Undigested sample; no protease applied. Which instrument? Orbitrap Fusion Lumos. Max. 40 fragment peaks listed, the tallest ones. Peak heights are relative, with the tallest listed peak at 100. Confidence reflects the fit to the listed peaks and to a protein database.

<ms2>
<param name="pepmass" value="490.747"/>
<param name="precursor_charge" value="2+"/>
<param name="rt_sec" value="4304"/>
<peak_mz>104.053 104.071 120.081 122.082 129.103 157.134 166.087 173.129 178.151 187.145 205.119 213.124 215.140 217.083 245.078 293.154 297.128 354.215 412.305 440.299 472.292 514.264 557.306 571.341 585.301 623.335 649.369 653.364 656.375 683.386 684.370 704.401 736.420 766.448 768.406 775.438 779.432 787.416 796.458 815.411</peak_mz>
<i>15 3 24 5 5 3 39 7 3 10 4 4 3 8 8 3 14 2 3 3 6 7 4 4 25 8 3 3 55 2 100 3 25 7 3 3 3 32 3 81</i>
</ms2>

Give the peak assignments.
ion	m/z
y(1)	166.087
y(2)	297.128
y(5)	623.335
y(6)	736.420
b(2)	245.078
b(4)	514.264
b(5)	585.301
b(5)^2	293.154
b(6)	684.370
b(7)	815.411
a(2)	217.083
a(5)	557.306
a(6)	656.375
a(7)	787.416
int. LRAV	440.299
imm. M	104.053
imm. F	120.081

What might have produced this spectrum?
DELRAVMF
Confidence: almost certain
Other possibilities: none

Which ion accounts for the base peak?
What appears at m/z 684.370 is b(6), namely the first 6 residues (DELRAV), charge 1+.

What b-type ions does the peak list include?
b2, b4, b5, b6 and b7.

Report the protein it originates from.
MAP7 domain-containing protein 3 (MAP7D3, Q8IWC1), residues 267 to 274.

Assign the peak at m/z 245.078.
m/z 245.078 is identified as b(2), representing the first 2 residues (DE), charge 1+.